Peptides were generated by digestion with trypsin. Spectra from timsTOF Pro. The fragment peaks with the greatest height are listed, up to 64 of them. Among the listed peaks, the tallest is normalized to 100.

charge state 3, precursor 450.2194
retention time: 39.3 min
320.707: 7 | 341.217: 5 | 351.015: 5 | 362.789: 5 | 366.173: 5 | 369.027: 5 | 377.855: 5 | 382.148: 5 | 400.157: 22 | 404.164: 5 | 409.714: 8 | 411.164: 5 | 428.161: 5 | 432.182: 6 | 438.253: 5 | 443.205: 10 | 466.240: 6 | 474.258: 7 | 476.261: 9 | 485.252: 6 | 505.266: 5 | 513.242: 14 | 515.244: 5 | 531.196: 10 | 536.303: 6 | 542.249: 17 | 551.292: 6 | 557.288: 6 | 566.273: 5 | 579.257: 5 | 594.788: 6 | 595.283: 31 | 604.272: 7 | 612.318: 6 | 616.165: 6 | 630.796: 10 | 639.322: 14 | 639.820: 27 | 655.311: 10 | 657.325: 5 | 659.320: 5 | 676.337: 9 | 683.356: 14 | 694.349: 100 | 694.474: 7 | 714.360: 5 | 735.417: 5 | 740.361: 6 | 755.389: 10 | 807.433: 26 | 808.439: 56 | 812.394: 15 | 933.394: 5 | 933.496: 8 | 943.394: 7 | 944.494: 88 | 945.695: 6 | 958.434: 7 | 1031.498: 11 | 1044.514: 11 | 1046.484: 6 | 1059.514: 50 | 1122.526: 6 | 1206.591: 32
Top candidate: AAFDHIVEYQR, confident
Elemental formula: C61H89N17O18
Calculated monoisotopic mass: 1347.6571 Da
Precursor mass error: -15.4 ppm
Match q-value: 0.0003
Residues whose order the peaks leave open: Q10-R11
Ions assigned:
320.707: 7 "unassigned" | 341.217: 5 "unassigned" | 351.015: 5 "unassigned" | 362.789: 5 "unassigned" | 366.173: 5 "DHI internal" | 369.027: 5 "unassigned" | 377.855: 5 "unassigned" | 382.148: 5 "unassigned" | 400.157: 22 "unassigned" | 404.164: 5 "unassigned" | 409.714: 8 "unassigned" | 411.164: 5 "unassigned" | 428.161: 5 "unassigned" | 432.182: 6 "unassigned" | 438.253: 5 "unassigned" | 443.205: 10 "unassigned" | 466.240: 6 "y3" | 474.258: 7 "unassigned" | 476.261: 9 "unassigned" | 485.252: 6 "unassigned" | 505.266: 5 "IVEY internal" | 513.242: 14 "FDHI internal" | 515.244: 5 "unassigned" | 531.196: 10 "unassigned" | 536.303: 6 "unassigned" | 542.249: 17 "unassigned" | 551.292: 6 "unassigned" | 557.288: 6 "unassigned" | 566.273: 5 "unassigned" | 579.257: 5 "b10-17^2" | 594.788: 6 "y9-18^2" | 595.283: 31 "y4" | 604.272: 7 "unassigned" | 612.318: 6 "unassigned" | 616.165: 6 "unassigned" | 630.796: 10 "y10-17^2" | 639.322: 14 "y10^2" | 639.820: 27 "unassigned" | 655.311: 10 "b6" | 657.325: 5 "unassigned" | 659.320: 5 "unassigned" | 676.337: 9 "y5-18" | 683.356: 14 "unassigned" | 694.349: 100 "y5" | 694.474: 7 "unassigned" | 714.360: 5 "unassigned" | 735.417: 5 "unassigned" | 740.361: 6 "unassigned" | 755.389: 10 "unassigned" | 807.433: 26 "y6" | 808.439: 56 "unassigned" | 812.394: 15 "unassigned" | 933.394: 5 "unassigned" | 933.496: 8 "unassigned" | 943.394: 7 "unassigned" | 944.494: 88 "y7" | 945.695: 6 "unassigned" | 958.434: 7 "unassigned" | 1031.498: 11 "unassigned" | 1044.514: 11 "unassigned" | 1046.484: 6 "b9" | 1059.514: 50 "y8" | 1122.526: 6 "unassigned" | 1206.591: 32 "y9"